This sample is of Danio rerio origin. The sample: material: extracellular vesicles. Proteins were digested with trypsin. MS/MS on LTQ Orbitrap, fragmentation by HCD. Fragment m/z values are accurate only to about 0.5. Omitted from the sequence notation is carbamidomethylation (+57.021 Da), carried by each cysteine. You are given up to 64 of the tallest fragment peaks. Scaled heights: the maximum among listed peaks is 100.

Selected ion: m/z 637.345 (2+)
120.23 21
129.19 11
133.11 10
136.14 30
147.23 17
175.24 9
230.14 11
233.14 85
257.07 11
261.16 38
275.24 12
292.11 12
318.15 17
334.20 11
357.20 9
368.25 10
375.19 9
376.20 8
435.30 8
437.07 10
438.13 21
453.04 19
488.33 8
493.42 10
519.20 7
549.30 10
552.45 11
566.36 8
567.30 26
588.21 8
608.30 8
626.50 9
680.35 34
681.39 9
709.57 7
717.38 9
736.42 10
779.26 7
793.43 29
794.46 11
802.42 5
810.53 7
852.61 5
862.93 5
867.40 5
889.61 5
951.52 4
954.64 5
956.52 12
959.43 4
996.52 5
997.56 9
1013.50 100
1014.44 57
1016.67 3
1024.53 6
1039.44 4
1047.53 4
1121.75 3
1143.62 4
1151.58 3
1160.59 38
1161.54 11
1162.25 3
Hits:
* IFGYLLEYQK (50%)
* IFGYLIEYQK (50%)
Leucine and isoleucine cannot be told apart here.
Observed mass: 1272.675 Da
Assignments for the first candidate:
120.23 21 unknown
129.19 11 unknown
133.11 10 unknown
136.14 30 Imm-Y
147.23 17 y1
175.24 9 unknown
230.14 11 unknown
233.14 85 a2
257.07 11 y2-H2O
261.16 38 b2
275.24 12 y2
292.11 12 unknown
318.15 17 b3
334.20 11 unknown
357.20 9 unknown
368.25 10 unknown
375.19 9 unknown
376.20 8 unknown
435.30 8 unknown
437.07 10 unknown
438.13 21 y3
453.04 19 unknown
488.33 8 unknown
493.42 10 unknown
519.20 7 unknown
549.30 10 y4-H2O
552.45 11 unknown
566.36 8 a5
567.30 26 y4
588.21 8 unknown
608.30 8 unknown
626.50 9 unknown
680.35 34 y5
681.39 9 y5 isotope
709.57 7 unknown
717.38 9 unknown
736.42 10 unknown
779.26 7 unknown
793.43 29 y6
794.46 11 y6 isotope
802.42 5 unknown
810.53 7 unknown
852.61 5 unknown
862.93 5 unknown
867.40 5 unknown
889.61 5 unknown
951.52 4 unknown
954.64 5 unknown
956.52 12 y7
959.43 4 unknown
996.52 5 y8-NH3
997.56 9 unknown
1013.50 100 y8
1014.44 57 y8 isotope
1016.67 3 unknown
1024.53 6 unknown
1039.44 4 unknown
1047.53 4 unknown
1121.75 3 unknown
1143.62 4 y9-NH3
1151.58 3 unknown
1160.59 38 y9
1161.54 11 y9 isotope
1162.25 3 unknown